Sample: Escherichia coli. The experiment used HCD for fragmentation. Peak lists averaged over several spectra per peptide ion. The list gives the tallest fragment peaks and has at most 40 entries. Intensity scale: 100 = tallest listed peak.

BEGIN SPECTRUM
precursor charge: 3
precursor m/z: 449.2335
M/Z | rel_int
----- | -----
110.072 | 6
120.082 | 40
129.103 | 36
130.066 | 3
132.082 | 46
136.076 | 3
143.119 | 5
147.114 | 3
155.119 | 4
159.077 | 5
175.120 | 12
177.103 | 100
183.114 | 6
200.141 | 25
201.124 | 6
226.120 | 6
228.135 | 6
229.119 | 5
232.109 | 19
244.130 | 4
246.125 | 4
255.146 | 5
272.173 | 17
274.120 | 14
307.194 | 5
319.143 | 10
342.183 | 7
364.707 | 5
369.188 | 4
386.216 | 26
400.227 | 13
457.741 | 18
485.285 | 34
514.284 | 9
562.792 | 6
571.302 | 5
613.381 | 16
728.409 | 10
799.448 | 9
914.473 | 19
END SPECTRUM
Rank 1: [+57.0215]-FNIDADKVNPR (confidence 0.99)
Modifications: carbamidomethylation on the N-terminus | Calculated mass: 1344.6786 Da | Explained intensity: 71% | Order taken from the database: none
Assignments:
177.103 a1+
120.082 imm. F
485.285 y4+
386.216 y3+
200.141 int. NI-CO
914.473 y8+
457.741 y8++
272.173 y2+
613.381 y5+
400.227 y7++
175.120 y1+
728.409 y6+
319.143 b2+
799.448 y7+
514.284 y9++
201.124 int. ID-CO
562.792 y10-NH3++
228.135 int. NI
229.119 int. ID
307.194 y5++
364.707 y6++
571.302 y10++
255.146 y2-NH3+
244.130 int. DK
369.188 y3-NH3+